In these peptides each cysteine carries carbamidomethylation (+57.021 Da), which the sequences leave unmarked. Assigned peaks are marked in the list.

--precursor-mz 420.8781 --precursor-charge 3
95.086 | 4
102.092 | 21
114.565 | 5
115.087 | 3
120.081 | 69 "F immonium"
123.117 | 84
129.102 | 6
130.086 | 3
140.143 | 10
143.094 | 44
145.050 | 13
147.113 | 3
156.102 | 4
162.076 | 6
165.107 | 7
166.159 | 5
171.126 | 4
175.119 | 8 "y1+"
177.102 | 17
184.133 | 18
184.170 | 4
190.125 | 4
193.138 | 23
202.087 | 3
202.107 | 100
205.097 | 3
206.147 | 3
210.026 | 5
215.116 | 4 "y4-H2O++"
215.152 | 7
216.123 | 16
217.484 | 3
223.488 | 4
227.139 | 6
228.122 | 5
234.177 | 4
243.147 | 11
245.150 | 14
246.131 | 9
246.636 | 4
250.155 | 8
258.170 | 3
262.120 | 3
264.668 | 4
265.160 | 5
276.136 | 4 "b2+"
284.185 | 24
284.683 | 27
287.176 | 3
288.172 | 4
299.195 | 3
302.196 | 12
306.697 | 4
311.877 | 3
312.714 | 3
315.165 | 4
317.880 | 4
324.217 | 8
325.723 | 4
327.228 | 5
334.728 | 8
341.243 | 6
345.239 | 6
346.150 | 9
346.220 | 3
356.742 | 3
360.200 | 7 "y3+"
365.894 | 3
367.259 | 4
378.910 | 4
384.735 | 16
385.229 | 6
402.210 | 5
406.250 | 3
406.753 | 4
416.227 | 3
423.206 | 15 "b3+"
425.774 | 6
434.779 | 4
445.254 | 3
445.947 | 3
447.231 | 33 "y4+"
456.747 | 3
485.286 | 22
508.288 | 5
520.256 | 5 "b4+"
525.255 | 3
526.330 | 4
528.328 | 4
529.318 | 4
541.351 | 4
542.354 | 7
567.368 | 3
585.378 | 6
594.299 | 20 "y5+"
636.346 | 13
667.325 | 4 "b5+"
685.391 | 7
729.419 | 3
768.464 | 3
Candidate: M[+15.9949]KFPFFSNAR
Confidence: firm, 99%
Mass error: +0.3 ppm
Explained intensity: 17%
Bonds covered: 7 of 9
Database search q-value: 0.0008
From protein: CbbX protein (cbbX, D8LPQ0)
Protein positions: 350-359
Taxon: Ectocarpus siliculosus

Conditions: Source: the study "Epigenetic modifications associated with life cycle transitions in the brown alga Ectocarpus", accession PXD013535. The sample was taken from Ectocarpus siliculosus. Experimental condition: strain: Ec32; material: histones from isolated nuclei; extract: acid-extracted histones, SDS-PAGE gel band, protease digest. The proteins had been digested by trypsin. Spectra from Q Exactive HF-X, fragmentation method HCD.